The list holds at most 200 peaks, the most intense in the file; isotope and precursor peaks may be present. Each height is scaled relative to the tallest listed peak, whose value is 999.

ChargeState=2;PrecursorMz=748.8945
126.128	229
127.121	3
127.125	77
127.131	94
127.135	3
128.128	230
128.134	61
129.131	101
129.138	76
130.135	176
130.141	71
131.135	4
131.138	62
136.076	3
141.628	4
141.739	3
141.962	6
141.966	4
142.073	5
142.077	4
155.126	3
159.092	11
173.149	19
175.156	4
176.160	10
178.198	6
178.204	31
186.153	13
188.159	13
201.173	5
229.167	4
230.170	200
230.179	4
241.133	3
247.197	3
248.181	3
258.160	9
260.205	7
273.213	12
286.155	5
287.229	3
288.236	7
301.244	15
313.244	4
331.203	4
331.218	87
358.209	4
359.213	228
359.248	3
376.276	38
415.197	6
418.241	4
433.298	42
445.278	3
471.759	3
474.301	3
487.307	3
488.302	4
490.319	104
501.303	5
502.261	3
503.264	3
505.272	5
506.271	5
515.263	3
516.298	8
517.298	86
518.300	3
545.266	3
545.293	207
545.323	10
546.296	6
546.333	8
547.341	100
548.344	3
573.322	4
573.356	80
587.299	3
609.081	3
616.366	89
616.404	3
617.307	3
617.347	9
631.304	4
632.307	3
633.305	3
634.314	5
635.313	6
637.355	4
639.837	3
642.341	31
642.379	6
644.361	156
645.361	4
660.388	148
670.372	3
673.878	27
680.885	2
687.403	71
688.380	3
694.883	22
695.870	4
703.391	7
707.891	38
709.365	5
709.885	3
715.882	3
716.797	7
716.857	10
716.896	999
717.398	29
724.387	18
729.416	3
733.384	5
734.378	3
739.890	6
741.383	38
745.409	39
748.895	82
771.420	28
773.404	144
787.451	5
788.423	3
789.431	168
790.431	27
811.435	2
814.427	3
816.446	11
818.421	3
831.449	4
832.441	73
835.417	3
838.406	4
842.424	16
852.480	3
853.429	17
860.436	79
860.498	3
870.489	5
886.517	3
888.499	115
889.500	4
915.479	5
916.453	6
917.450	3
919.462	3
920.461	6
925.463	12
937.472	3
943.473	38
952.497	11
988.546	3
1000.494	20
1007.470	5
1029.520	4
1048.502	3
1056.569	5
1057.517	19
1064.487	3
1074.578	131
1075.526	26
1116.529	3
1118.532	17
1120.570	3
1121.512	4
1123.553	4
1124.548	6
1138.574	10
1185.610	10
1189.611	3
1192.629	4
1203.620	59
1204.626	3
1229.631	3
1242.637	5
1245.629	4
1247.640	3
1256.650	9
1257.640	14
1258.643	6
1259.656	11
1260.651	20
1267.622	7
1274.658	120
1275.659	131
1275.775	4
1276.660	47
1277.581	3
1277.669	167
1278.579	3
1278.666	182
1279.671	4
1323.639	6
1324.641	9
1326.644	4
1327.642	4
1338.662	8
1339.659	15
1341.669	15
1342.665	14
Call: [+229.1629]-EWVESM[+15.9949]GGK[+229.1629]
Certainty: confident, 99%
PTMs: a TMT 6/10/11-plex tag on the N-terminus, oxidation on M6 and a TMT 6/10/11-plex tag on K9; Molecular formula: C60[13C]8H107N13[15N]2O20S; Calculated mass: 1495.7747 Da; Precursor mass error: -0.1 ppm; Explained intensity: 72%; Bond coverage: 8 of 8; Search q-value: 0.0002; From protein: Hsc70-interacting protein (St13, Q99L47); Protein positions: 33-41; Measured neutral mass: 1495.774 Da
Matched peaks:
- y1, 376.276
- y2, 433.298
- y3, 490.319
- y4, 637.355
- y5, 724.387
- y6, 853.429
- y7, 952.497
- y8, 1138.574
- b1, 359.213
- b2, 545.293
- b3, 644.361
- b4, 773.404
- b5, 860.436
- b6, 1007.470
- b7, 1064.487
- b8, 1121.512
- y1-NH3, 359.248
- y4-CH4SO, 573.356
- y5-CH4SO, 660.388
- y6-CH4SO, 789.431
- y6-H2O, 835.417
- y7-CH4SO, 888.499
- y8-CH4SO, 1074.578
- y8-H2O, 1120.570
- b5-H2O, 842.424
- b6-CH4SO, 943.473
- b7-CH4SO, 1000.494
- b8-CH4SO, 1057.517
- a1, 331.218
- a2, 517.298
- a3, 616.366
- a4, 745.409
- a5, 832.441
- p-CH4SO(2+), 716.896
- p-H2O(2+), 739.890
- p(2+), 748.895
- internal-WVE, 415.197
- Imm-W, 159.092
- intact tag, 230.170
- reporter ion, 126.128
- reporter ion, 127.121
- reporter ion, 127.125
- reporter ion, 127.131
- reporter ion, 127.135
- reporter ion, 128.128
- reporter ion, 128.134
- reporter ion, 129.131
- reporter ion, 129.138
- reporter ion, 130.135
- reporter ion, 130.141
- reporter ion, 131.135
- reporter ion, 131.138
- a2 M+1, 518.300
- b2 M+1, 546.296
- b3 M+1, 645.361
- p-CH4SO(2+) M+1, 717.398
- y6-CH4SO M+1, 790.431
- y7-CH4SO M+1, 889.500

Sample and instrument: The material is from Mus musculus. Sample conditions: run type: fraction series; material: liver; genotype: Hlcs floxed; time: 24 h fasted; tmt mix: eGFP-injected control and iCre-injected Hlcs liver knockout; fraction: 13. Protease for the digest: trypsin. Run on Orbitrap Fusion Lumos, fragmented with HCD.